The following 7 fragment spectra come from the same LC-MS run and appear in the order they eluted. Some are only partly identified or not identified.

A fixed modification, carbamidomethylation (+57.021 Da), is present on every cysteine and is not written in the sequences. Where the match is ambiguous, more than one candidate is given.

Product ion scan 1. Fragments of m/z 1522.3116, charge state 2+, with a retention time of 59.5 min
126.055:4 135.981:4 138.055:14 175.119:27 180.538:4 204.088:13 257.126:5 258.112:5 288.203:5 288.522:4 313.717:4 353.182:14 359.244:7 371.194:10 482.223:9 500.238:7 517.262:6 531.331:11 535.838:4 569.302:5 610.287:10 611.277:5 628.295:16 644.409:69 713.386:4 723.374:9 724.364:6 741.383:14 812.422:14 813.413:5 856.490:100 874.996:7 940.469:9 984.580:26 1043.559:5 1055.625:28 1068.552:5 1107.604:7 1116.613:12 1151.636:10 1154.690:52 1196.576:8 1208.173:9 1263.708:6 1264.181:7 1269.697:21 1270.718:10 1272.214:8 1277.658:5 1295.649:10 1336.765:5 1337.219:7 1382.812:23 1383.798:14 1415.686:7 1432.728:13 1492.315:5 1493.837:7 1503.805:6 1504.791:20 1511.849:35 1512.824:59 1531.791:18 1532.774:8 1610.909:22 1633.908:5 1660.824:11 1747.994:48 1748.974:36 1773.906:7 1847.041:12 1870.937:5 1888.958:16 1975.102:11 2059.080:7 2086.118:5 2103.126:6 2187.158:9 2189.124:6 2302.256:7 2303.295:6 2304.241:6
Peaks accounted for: 175.12 (y1 +R) | 288.20 (y2 +L) | 359.24 (y3 +A) | 531.33 (y5 +TA) | 644.41 (y6 +L) | 856.49 (y8 +PD) | 984.58 (y9 +K) | 1055.63 (y10 +A) | 1154.69 (y11 +V) | 1269.70 (y12 +D) | 1382.81 (y13 +L) | 1511.85 (y14 +E) | 1610.91 (y15 +V) | 1747.99 (y16 +H) | 1847.04 (y17 +V) | 1975.10 (y18 +Q) | 2103.13 (y19 +Q) | 2302.26 (y21 +AQ) | 1151.64 (y21(2+)) | 1208.17 (y22(2+) +L) | 1272.21 (y23(2+) +Q) | 371.19 (b3 +ELQ) | 500.24 (b4 +E) | 628.30 (b5 +Q) | 741.38 (b6 +L) | 812.42 (b7 +A) | 940.47 (b8 +Q) | 1068.55 (b9 +Q) | 1196.58 (b10 +Q) | 1295.65 (b11 +V) | 1432.73 (b12 +H) | 1531.79 (b13 +V) | 1660.82 (b14 +E) | 1773.91 (b15 +L) | 1888.96 (b16 +D) | 2059.08 (b18 +VA) | 2187.16 (b19 +K) | 1493.84 (y14-H2O) | 2086.12 (y19-NH3) | 1043.56 (y19-NH3(2+)) | 1107.60 (y20-NH3(2+)) | 1263.71 (y23-NH3(2+)) | 353.18 (b3-H2O) | 482.22 (b4-H2O) | 610.29 (b5-H2O) | 611.28 (b5-NH3) | 723.37 (b6-H2O) | 724.36 (b6-NH3) | 1277.66 (b11-H2O) | 1415.69 (b12-NH3) | 1870.94 (b16-H2O) | 713.39 (a6) | 1503.81 (a13) | 1512.82 (prec-H2O(2+)) | 257.13 (internal QQ)
ID: ELQEQLAQQQVHVELDVAKPDLTAALR via the M+1 peak (confident)
Modifications: none
Calculated mass: 3041.6146 Da
Observed mass: 3042.609 Da (M+1 peak)

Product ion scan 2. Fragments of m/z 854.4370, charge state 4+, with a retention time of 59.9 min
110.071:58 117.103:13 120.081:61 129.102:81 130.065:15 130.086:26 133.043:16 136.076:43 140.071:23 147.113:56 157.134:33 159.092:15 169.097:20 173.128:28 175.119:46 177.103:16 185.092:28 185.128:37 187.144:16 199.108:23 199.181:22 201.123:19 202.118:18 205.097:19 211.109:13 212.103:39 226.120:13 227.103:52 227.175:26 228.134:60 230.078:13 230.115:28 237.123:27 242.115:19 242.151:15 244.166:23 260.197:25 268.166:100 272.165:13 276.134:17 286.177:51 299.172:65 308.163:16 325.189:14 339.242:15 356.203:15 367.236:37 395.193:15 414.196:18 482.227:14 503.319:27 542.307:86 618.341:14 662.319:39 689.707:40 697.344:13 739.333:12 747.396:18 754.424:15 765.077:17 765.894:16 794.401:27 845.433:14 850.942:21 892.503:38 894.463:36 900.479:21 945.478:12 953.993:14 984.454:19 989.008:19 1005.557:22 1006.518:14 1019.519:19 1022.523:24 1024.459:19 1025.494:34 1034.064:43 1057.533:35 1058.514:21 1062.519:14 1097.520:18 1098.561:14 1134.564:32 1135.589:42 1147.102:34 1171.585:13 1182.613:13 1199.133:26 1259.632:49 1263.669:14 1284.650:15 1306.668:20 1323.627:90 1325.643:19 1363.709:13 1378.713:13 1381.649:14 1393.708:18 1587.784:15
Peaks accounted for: 147.11 (y1 +K) | 260.20 (y2 +L) | 503.32 (y5 +GSV) | 618.34 (y6 +D) | 747.40 (y7 +E) | 894.46 (y8 +F) | 1022.52 (y9 +Q) | 1135.59 (y10 +L) | 1378.71 (y12 +DK) | 989.01 (y18(2+)) | 1057.53 (y19(2+) +H) | 1199.13 (y22(2+) +GLI) | 1062.52 (y30(3+)) | 230.12 (b2 +QT) | 129.10 (y1-H2O) | 130.09 (y1-NH3) | 212.10 (b2-H2O) | 325.19 (b3-H2O) | 1284.65 (b13-NH3) | 1325.64 (b25-H2O(2+)) | 202.12 (a2) | 242.15 (internal AVA) | 110.07 (immonium H) | 120.08 (immonium F) | 133.04 (immonium C(cam))
ID: QTIGNSCGTVGLIHAVAN[Deamidated]NQDKLQFEDGSVLK (possible); or QTIGNSCGTVGLIHAVANN[Deamidated]QDKLQFEDGSVLK (unlikely); or QTIGNSCGTVGLIHAVANNQDKLQFEDGSVLK via the M+1 peak (unlikely)
Observed mass: 3413.719 Da

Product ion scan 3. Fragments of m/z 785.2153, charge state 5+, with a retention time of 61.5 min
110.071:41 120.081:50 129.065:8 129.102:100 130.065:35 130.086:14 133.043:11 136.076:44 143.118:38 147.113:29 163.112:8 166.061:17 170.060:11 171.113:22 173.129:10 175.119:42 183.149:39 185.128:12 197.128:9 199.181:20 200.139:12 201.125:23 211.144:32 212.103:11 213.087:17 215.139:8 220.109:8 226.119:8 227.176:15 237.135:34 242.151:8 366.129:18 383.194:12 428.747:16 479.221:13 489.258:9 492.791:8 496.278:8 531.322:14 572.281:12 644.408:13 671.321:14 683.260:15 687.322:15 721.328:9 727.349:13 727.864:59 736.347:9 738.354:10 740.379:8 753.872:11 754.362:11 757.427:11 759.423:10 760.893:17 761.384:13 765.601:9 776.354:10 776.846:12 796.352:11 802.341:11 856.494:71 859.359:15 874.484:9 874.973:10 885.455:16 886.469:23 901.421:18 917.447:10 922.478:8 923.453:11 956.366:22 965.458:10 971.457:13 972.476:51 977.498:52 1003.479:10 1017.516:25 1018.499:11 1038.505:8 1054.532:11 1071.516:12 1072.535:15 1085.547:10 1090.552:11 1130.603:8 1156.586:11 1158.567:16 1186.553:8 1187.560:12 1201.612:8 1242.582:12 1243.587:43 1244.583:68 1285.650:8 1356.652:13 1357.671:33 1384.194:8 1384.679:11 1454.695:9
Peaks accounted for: 175.12 (y1 +R) | 531.32 (y5) | 644.41 (y6 +L) | 759.42 (y7 +D) | 856.49 (y8 +P) | 428.75 (y8(2+)) | 492.79 (y9(2+) +K) | 874.48 (y16(2+)) | 237.14 (b2 +VH) | 753.87 (b12(2+)) | 1384.19 (b23(2+)) | 965.46 (b16-NH3(2+)) | 110.07 (immonium H)
ID: VHEEEVRELQEQLAQQQVHVELDVAKPDLTAALR via the M+1 peak (unlikely); or VHEEEVRELQEQ[Deamidated]LAQQQVHVELDVAKPDLTAALR (unlikely); or VHEEEVRELQ[Deamidated]EQLAQQQVHVELDVAKPDLTAALR (unlikely); or VHEEEVRELQEQLAQ[Deamidated]QQVHVELDVAKPDLTAALR (unlikely)
The 1 Da shift has two readings: isotope or deamidation.
Observed mass: 3921.040 Da (M+1 peak)

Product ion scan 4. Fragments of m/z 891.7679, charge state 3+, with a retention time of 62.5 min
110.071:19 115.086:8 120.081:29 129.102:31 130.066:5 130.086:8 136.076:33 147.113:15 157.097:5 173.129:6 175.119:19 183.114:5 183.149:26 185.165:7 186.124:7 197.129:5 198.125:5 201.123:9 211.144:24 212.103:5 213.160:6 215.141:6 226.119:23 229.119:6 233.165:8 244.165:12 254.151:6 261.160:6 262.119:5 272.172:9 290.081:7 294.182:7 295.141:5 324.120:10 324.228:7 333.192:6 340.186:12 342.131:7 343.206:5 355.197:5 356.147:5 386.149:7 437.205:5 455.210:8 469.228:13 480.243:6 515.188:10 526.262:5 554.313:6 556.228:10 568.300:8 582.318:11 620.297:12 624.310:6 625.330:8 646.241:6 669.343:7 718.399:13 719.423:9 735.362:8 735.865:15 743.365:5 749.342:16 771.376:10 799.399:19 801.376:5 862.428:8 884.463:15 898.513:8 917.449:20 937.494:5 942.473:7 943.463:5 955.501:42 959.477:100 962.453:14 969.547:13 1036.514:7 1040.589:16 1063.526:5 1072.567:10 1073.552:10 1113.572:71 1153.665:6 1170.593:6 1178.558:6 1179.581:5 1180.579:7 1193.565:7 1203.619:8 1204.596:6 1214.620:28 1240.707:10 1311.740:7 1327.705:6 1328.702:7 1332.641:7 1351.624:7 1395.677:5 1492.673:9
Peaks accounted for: 175.12 (y1 +R) | 620.30 (y4 +WVC) | 749.34 (y5 +E) | 862.43 (y6 +I) | 959.48 (y7 +P) | 480.24 (y7(2+)) | 1072.57 (y8 +I) | 1332.64 (y10 +EM) | 1492.67 (y11 +C) | 624.31 (b6) | 771.38 (b7 +F) | 884.46 (b8 +I) | 955.50 (b9 +A) | 937.49 (b9-H2O) | 324.23 (internal IPI) | 340.19 (internal PIE) | 386.15 (internal PQC) | 625.33 (internal PIEWV) | 110.07 (immonium H) | 120.08 (immonium F)
ID: KHGETAFIAPQCEMIPIEWVCR via the M+1 peak (confident)
Modifications: only the fixed ones
Calculated mass: 2671.2709 Da
Observed mass: 2672.282 Da (M+1 peak)

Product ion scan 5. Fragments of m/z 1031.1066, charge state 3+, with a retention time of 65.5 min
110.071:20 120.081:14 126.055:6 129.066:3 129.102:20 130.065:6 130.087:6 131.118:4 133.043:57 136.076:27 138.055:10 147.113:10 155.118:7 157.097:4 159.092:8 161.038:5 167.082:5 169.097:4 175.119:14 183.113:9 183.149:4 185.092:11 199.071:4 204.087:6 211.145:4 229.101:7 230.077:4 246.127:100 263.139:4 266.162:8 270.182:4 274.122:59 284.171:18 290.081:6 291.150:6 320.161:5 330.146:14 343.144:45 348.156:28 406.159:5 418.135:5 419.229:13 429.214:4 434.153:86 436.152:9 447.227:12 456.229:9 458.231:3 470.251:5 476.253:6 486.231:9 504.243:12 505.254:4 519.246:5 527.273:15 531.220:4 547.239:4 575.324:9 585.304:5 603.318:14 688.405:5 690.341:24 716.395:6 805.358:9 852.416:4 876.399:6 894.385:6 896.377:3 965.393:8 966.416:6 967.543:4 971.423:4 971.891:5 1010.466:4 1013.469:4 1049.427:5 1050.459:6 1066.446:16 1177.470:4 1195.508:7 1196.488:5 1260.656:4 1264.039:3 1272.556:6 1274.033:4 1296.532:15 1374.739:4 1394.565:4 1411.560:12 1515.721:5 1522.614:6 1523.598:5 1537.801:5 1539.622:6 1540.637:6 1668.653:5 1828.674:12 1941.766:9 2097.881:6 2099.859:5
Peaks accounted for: 147.11 (y1 +K) | 284.17 (y2 +H) | 470.25 (y3 +W) | 527.27 (y4 +G) | 690.34 (y5 +Y) | 805.36 (y6 +D) | 965.39 (y7 +C) | 1066.45 (y8 +T) | 1296.53 (y10 +TE) | 1411.56 (y11 +D) | 1539.62 (y12 +Q) | 1668.65 (y13 +E) | 1828.67 (y14 +C) | 1941.77 (y15 +L) | 2097.88 (y17 +GV) | 1049.43 (y17(2+)) | 1272.56 (y21(2+)) | 274.12 (b2 +CL) | 434.15 (b3 +C) | 547.24 (b4 +L) | 894.39 (b7 +PSY) | 1050.46 (b9 +VG) | 129.10 (y1-H2O) | 130.09 (y1-NH3) | 266.16 (y2-H2O) | 1177.47 (y9-H2O) | 1522.61 (y12-NH3) | 1264.04 (y21-NH3(2+)) | 133.04 (a1) | 246.13 (a2) | 406.16 (a3) | 157.10 (internal VG) | 167.08 (internal PS-H2O) | 183.15 (internal LP-CO) | 185.09 (internal PS) | 211.15 (internal LP) | 263.14 (internal YV) | 270.18 (internal GVL) | 290.08 (internal CE) | 320.16 (internal YVG) | 330.15 (internal PSY-H2O) | 348.16 (internal PSY) | 419.23 (internal YVGV) | 447.23 (internal PSYV) | 504.24 (internal PSYVG) | 531.22 (internal LCEQ) | 603.32 (internal PSYVGV) | 110.07 (immonium H) | 136.08 (immonium Y) | 159.09 (immonium W) | 1540.64 (y12+i)
ID: CLCLPSYVGVLCEQDTETCDYGWHK via the M+1 peak (confident)
Modifications: only the fixed ones
Calculated mass: 3089.3028 Da
Observed mass: 3090.298 Da (M+1 peak)

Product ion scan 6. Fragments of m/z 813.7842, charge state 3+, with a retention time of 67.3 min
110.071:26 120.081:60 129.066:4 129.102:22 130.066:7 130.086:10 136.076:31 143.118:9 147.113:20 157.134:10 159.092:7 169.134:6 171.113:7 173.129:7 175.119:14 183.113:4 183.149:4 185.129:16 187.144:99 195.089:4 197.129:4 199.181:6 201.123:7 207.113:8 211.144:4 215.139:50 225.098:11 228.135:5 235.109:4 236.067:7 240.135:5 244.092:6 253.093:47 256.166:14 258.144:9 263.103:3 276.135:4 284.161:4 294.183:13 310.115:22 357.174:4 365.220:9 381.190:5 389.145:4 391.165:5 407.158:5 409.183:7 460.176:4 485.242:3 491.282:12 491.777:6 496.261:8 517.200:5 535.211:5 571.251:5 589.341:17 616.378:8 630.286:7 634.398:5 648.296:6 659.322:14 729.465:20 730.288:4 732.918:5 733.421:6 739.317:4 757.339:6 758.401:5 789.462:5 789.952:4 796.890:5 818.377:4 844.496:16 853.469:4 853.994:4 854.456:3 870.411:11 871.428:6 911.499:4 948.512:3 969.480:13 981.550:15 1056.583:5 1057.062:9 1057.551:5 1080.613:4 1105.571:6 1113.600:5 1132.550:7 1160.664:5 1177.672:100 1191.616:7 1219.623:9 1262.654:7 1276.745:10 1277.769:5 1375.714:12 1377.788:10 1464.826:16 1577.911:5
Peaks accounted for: 175.12 (y1 +R) | 616.38 (y6) | 729.47 (y7 +L) | 844.50 (y8 +D) | 981.55 (y9 +H) | 491.28 (y9(2+)) | 1080.61 (y10 +V) | 1177.67 (y11 +P) | 589.34 (y11(2+)) | 1276.75 (y12 +V) | 1377.79 (y13 +T) | 1464.83 (y14 +S) | 732.92 (y14(2+)) | 1577.91 (y15 +L) | 789.46 (y15(2+)) | 215.14 (b2 +TI) | 1160.66 (y11-NH3) | 197.13 (b2-H2O) | 187.14 (a2) | 129.07 (internal GA) | 143.12 (internal IG-CO) | 157.13 (internal AL-CO) | 171.11 (internal IG) | 173.13 (internal LS-CO) | 183.11 (internal LS-H2O) | 185.13 (internal AL) | 201.12 (internal LS) | 207.11 (internal SF-CO) | 225.10 (internal HD-CO) | 235.11 (internal SF) | 240.14 (internal IGS-H2O) | 253.09 (internal HD) | 258.14 (internal IGS) | 110.07 (immonium H) | 120.08 (immonium F) | 733.42 (y14(2+)+i)
ID: TIIGSFNGALSTVPVHDLGATVIR via the M+1 peak (possible); or TIIGSFN[Deamidated]GALSTVPVHDLGATVIR (unlikely)
The 1 Da shift has two readings: isotope or deamidation.
Observed mass: 2438.331 Da (M+1 peak)

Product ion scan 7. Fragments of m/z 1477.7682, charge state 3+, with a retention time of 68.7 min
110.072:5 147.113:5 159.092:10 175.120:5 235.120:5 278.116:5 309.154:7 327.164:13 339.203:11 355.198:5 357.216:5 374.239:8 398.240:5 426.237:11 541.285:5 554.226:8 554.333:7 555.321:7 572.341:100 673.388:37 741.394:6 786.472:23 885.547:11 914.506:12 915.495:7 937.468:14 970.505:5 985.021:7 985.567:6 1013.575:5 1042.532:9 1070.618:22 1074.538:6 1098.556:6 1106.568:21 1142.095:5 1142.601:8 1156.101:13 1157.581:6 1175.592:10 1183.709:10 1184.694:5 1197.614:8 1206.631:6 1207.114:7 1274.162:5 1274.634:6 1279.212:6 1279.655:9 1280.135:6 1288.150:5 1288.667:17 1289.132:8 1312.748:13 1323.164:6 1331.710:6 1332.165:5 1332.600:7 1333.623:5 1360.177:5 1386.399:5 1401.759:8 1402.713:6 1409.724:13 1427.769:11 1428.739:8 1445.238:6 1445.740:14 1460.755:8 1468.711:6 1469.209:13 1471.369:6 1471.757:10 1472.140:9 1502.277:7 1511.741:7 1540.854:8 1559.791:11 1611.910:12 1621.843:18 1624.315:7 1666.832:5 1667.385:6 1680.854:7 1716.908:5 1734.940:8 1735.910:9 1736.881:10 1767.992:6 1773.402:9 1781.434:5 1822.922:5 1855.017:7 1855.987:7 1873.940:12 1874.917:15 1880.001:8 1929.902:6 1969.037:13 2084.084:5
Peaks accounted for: 147.11 (y1 +K) | 374.24 (y3 +QV) | 572.34 (y5 +PT) | 673.39 (y6 +T) | 786.47 (y7 +L) | 885.55 (y8 +V) | 1070.62 (y10 +GQ) | 1183.71 (y11 +L) | 1312.75 (y12 +E) | 1427.77 (y13 +D) | 1540.85 (y14 +L) | 1611.91 (y15 +A) | 1767.99 (y17 +GV) | 1855.02 (y18 +S) | 1279.21 (y24(2+)) | 1667.39 (y30(2+)) | 1716.91 (y31(2+) +V) | 1781.43 (y32(2+) +E) | 1386.40 (y38(3+)) | 541.29 (b5) | 741.39 (b7 +SL) | 1511.74 (b13) | 1736.88 (b15 +PQ) | 1873.94 (b16 +H) | 937.47 (b16(2+)) | 2084.08 (b18 +PL) | 1042.53 (b18(2+)) | 1207.11 (b21(2+) +Q[Deamidated]VT) | 1288.67 (b22(2+) +Y) | 1332.17 (b23(2+) +S) | 1445.74 (b26(2+) +GVA) | 1502.28 (b27(2+) +L) | 1559.79 (b28(2+) +D) | 1624.32 (b29(2+) +E) | 1680.85 (b30(2+) +L) | 1773.40 (b32(2+) +GQ) | 1822.92 (b33(2+) +V) | 357.22 (y3-NH3) | 554.33 (y5-H2O) | 555.32 (y5-NH3) | 1098.56 (b19-NH3(2+)) | 1279.66 (b22-H2O(2+)) | 1280.14 (b22-NH3(2+)) | 1323.16 (b23-H2O(2+)) | 1471.76 (prec-NH3(3+)) | 235.12 (internal HP) | 355.20 (internal SGPL) | 398.24 (internal LGQV) | 426.24 (internal PTQV) | 110.07 (immonium H) | 159.09 (immonium W)
ID: WSGPLSLQEVEERPQHPLQ[Deamidated]VTYSGVALDELGQVLTPTQVK via the M+1 peak (probable)
Modifications: deamidation on Q19
Calculated mass: 4429.2805 Da
Observed mass: 4430.283 Da (M+1 peak)

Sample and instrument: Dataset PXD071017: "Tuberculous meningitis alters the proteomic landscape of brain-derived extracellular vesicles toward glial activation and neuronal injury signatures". The analysed material came from Oryctolagus cuniculus. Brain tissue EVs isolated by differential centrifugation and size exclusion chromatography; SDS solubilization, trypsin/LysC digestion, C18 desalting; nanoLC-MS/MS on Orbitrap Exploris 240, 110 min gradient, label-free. Conditions of this sample: material: brain-derived extracellular vesicles. enzyme=trypsin. Run on Orbitrap Exploris 240.